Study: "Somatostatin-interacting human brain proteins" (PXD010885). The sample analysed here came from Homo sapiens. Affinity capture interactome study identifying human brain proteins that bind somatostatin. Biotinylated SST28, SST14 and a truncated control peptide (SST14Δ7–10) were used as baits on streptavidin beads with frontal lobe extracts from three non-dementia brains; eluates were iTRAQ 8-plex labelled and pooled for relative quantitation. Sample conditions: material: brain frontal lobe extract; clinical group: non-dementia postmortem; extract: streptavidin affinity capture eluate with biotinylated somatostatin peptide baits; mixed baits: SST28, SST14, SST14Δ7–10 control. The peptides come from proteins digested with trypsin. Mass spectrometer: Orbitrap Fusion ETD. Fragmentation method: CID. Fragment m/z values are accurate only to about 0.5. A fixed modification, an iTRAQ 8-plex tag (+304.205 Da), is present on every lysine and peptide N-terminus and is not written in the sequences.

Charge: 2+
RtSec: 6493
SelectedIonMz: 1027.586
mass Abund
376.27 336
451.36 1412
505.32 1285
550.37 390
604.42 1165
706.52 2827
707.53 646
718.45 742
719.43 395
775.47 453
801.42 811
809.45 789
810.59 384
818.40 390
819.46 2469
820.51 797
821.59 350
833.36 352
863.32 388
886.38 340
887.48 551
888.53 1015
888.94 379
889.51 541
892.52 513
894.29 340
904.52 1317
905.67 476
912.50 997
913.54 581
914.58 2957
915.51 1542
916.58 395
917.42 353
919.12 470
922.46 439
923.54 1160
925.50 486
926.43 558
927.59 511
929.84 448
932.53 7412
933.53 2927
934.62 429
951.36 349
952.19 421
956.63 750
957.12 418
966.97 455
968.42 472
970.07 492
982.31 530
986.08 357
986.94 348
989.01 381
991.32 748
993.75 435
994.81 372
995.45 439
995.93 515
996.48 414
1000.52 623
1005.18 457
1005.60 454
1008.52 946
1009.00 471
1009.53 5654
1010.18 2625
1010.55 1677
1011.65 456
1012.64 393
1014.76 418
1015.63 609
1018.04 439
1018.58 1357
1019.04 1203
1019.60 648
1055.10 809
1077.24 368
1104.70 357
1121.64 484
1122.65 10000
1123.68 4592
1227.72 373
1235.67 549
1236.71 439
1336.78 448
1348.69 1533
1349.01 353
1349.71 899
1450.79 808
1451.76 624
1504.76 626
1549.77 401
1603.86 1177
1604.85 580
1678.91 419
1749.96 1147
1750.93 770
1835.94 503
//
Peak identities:
| m/z | ion |
|---|---|
| 376.27 | b1+ |
| 451.36 | y1+ |
| 505.32 | b2+ |
| 550.37 | y2+ |
| 604.42 | b3+ |
| 706.52 | y4+ |
| 707.53 | y4+ isotope |
| 718.45 | b4+ |
| 719.43 | b4+ isotope |
| 775.47 | y12++ |
| 801.42 | b5-H2O+ |
| 819.46 | b5+ |
| 820.51 | b5+ isotope |
| 904.52 | a6+ |
| 914.58 | b6-H2O+ |
| 932.53 | b6+ |
| 933.53 | b6+ isotope |
| 1008.52 | y7-NH3+ |
| 1018.58 | precursor-H2O++ |
| 1104.70 | y8-H2O+ |
| 1122.65 | y8+ |
| 1123.68 | y8+ isotope |
| 1235.67 | y9+ |
| 1236.71 | y9+ isotope |
| 1336.78 | y10+ |
| 1348.69 | b10+ |
| 1450.79 | y11+ |
| 1451.76 | y11+ isotope |
| 1504.76 | b12+ |
| 1603.86 | b13+ |
| 1604.85 | b13+ isotope |
| 1678.91 | y13+ |
Ranking: {"AEVNTIPGFDGVVK": 0.99}
Modifications: only the fixed ones | Elemental formula: C79[13C]14H152N22[15N]2O27 | Intensity explained: 54% | Cleavages seen: 9 of 13 | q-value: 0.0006 | Protein match: Propionyl-CoA carboxylase alpha chain, mitochondrial (PCCA, P05165) | Neutral mass: 2053.157 Da | Order taken from the database: P7-D10, G11-V12